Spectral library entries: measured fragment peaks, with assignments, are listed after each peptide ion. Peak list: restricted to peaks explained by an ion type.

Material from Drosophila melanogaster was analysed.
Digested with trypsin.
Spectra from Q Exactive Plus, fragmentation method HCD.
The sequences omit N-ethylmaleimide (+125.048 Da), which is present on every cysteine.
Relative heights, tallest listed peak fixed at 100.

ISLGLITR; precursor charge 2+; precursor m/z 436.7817
86.097 100 imm. L/I
143.118 2 int. LG-CO
171.113 1 int. LG
173.129 12 a2
175.119 5 y1
183.113 2 b2-H2O
201.124 12 b2
258.145 1 int. SLG
276.167 2 y2
284.196 1 int. LGL
296.197 2 b3-H2O
336.724 1 y6 2+
371.230 1 b4
389.251 4 y3
502.336 3 y4
559.357 18 y5
672.441 14 y6
741.463 1 y7-H2O
759.474 16 y7
P(correct): 0.99

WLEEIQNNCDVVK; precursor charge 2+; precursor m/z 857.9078
129.102 32 y1-H2O
130.087 17 y1-NH3
147.113 35 y1
159.092 38 imm. W
215.139 10 int. LE-CO
243.135 11 int. LE
246.181 18 y2
259.093 16 int. EE
272.176 100 a2
300.171 44 b2
372.176 19 int. LEE
429.217 17 b3
558.256 28 b4
688.335 9 y5
802.372 12 y6
916.420 33 y7
1027.452 29 y8-NH3
1044.479 49 y8
1157.564 33 y9
1286.604 34 y10
1415.650 67 y11
1528.735 14 y12
P(correct): 0.99

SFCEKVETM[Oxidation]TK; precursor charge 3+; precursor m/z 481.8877
102.055 9 imm. E
104.053 3 imm. M
120.081 40 imm. F
129.102 42 y1-H2O
130.087 9 y1-NH3
147.113 12 y1
207.113 100 a2
235.108 8 b2
248.161 4 y2
330.112 7 int. CE-CO
358.107 8 int. CE
394.730 3 y7-CH4SO 2+
426.728 7 y7 2+
452.877 8 y10 3+
491.250 3 y8 2+
496.244 4 y4
561.288 4 y5-CH4SO
573.279 23 y9-CH4SO 2+
585.269 5 int. CEKV
596.274 7 y9-H2O 2+
605.278 66 y9 2+
625.287 10 y5
646.812 4 y10-CH4SO 2+
660.356 3 y6-CH4SO
678.812 10 y10 2+
724.355 8 y6
852.451 5 y7
P(correct): 0.99

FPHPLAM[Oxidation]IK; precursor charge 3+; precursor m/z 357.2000
84.081 5 imm. K-NH3
86.097 60 imm. L/I
110.072 12 imm. H
120.081 100 imm. F
129.103 6 y1-H2O
130.087 3 y1-NH3
147.113 6 y1
183.149 4 int. PL-CO
207.124 9 int. PH-CO
211.144 2 int. PL
235.119 46 int. PH
260.197 1 y2
312.709 1 y6-CH4SO 2+
344.707 5 y6 2+
364.176 1 b3-H2O
381.238 1 y7-CH4SO 2+
382.187 4 b3
407.233 1 y3
413.237 6 y7 2+
414.270 3 y4-CH4SO
429.217 2 int. PLAM[Oxidation]
429.763 1 y8-CH4SO 2+
461.763 6 y8 2+
478.270 5 y4
527.358 1 y5-CH4SO
542.302 2 int. PLAM[Oxidation]I
591.354 4 y5
624.408 12 y6-CH4SO
688.406 30 y6
P(correct): 0.99

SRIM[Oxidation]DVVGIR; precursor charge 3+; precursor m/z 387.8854
86.097 100 imm. L/I
88.040 7 imm. D
112.087 4 imm. R-NH3
158.093 4 y1-NH3
175.119 32 y1
345.225 16 y3
444.293 24 y4
504.260 5 b4
555.289 6 b5-CH4SO
619.287 19 b5
718.357 5 b6
P(correct): 0.99